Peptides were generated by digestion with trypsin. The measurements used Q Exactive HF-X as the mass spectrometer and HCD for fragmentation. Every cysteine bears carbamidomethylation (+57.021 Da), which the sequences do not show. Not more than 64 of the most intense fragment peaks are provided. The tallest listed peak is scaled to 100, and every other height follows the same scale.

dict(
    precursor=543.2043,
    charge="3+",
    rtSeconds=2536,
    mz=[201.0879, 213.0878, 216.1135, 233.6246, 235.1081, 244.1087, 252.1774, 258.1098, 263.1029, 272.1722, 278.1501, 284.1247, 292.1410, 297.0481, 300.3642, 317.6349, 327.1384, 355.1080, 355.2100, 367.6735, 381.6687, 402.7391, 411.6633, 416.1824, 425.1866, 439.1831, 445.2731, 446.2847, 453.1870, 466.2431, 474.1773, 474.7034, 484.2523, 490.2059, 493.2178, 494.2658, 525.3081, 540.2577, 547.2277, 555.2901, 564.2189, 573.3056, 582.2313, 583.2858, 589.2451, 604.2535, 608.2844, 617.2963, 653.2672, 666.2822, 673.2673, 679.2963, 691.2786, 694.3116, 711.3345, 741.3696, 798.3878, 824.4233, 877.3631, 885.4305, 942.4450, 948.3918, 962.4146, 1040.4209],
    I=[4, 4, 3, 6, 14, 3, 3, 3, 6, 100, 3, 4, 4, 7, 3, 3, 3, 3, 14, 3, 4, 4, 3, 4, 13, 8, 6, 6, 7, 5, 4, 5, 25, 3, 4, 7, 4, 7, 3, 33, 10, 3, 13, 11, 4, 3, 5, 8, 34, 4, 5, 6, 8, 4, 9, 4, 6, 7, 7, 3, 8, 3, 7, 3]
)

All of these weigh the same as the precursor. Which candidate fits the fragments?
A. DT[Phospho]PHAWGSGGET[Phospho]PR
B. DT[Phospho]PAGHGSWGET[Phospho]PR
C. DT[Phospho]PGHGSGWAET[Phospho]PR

Choice C, DT[Phospho]PGHGSGWAET[Phospho]PR.

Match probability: 99%
Ion assignments: y(2) = 272.17, y(5) = 653.27, y(5)-H3PO4 = 555.29, y(4)-H3PO4 = 484.25, y(3)-H3PO4 = 355.21, y(4) = 582.23, y(4)-H2O = 564.22, y(12)-H3PO4²⁺ = 617.30, b(8)-H3PO4 = 691.28, y(9)-H3PO4 = 942.45, b(9)-H3PO4²⁺ = 439.18, b(9)-H3PO4 = 877.36, b(2) = 297.05, y(10)-H3PO4²⁺ = 540.26, y(3) = 453.19, y(7)-H3PO4 = 798.39, b(10)-H3PO4²⁺ = 474.70, y(10)²⁺ = 589.25, internal-AE = 201.09, y(12)²⁺ = 666.28, internal-PGH = 292.14, y(6)-H3PO4 = 741.37, internal-PGHGSG = 493.22, y(8)-H3PO4 = 885.43, internal-GW = 244.11, internal-GW-CO = 216.11, b(10)-H3PO4 = 948.39, y(5)²⁺ = 327.14, y(9) = 1040.42, y(6)-NH3²⁺ = 411.66, y(5)-H3PO4²⁺ = 278.15, b(6)-H3PO4 = 547.23, b(5)-H3PO4 = 490.21, b(7)-H3PO4²⁺ = 317.63